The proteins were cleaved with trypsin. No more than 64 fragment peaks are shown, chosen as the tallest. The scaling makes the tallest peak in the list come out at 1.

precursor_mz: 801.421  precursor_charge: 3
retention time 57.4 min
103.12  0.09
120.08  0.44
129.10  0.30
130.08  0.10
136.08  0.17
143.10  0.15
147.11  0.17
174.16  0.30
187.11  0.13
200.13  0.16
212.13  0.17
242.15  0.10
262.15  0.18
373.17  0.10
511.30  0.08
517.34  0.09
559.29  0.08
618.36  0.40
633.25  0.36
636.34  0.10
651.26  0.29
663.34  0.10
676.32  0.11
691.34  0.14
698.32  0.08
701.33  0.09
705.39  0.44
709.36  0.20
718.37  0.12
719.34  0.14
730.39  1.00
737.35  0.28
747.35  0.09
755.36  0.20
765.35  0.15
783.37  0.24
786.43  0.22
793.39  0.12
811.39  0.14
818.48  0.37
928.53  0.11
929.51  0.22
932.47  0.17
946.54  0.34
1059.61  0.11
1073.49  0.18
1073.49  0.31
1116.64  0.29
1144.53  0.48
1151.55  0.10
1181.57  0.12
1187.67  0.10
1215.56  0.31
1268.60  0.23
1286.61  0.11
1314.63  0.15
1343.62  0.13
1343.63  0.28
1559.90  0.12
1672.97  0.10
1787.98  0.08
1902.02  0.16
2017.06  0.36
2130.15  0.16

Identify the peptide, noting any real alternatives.
LGDTHSSIFDAAAGIQLSPQFVK 99%

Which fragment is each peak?
F immonium 120.08
y5 618.36
b7 698.32
y6 705.39
b8-H2O 793.39
b8 811.39
y7 818.48
y8-H2O 928.53
y8-NH3 929.51
b19-H2O^2+ 932.47
y8 946.54
b10 1073.49
y10 1116.64
b11 1144.53
y11 1187.67
b12 1215.56
b13-H2O 1268.60
b13 1286.61
b14 1343.62